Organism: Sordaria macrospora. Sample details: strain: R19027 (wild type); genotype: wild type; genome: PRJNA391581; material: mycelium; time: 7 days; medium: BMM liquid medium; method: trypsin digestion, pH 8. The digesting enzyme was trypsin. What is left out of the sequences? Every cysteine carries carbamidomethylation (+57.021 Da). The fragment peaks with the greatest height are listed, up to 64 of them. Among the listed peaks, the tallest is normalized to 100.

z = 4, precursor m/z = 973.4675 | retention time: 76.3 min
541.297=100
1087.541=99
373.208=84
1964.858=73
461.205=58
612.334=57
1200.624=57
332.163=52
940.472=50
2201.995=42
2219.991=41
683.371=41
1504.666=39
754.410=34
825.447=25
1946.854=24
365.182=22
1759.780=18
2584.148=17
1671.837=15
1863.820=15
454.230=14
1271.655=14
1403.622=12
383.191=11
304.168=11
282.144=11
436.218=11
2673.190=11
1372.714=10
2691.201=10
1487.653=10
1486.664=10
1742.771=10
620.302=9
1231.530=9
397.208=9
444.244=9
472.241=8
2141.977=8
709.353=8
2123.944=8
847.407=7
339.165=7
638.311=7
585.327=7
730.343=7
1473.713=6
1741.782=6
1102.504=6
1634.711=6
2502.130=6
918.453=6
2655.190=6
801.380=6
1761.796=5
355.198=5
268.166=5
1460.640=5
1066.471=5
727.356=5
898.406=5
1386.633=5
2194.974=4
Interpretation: M[Oxidation]ALEPTAAGSEFHGFETATPSAPTTTAIFDAAAAPAPEK (very strong, 99%)
Formula: C172H260N42O59S
Theoretical neutral mass: 3889.8357 Da
Explained intensity: 76%
Bonds covered: 20 of 38
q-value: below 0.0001
Taxon: Sordaria macrospora
Explained peaks:
y3	373.21
y4	444.24
y5	541.30
y6	612.33
y7	683.37
y8	754.41
y9	825.45
y10	940.47
y11	1087.54
y12	1200.62
y13	1271.66
y14	1372.71
y29++	1473.71
b3	332.16
b4	461.21
b7	730.34
b8	801.38
b18	1863.82
b19	1964.86
b22	2219.99
b27	2691.20
y3-H2O	355.20
b3-CH4SO	268.17
b4-CH4SO	397.21
b19-H2O	1946.85
b22-H2O	2202.00
b27-H2O	2673.19
a3	304.17
int. PSAPT	454.23
int. PTTTA	472.24
int. PTTTAI	585.33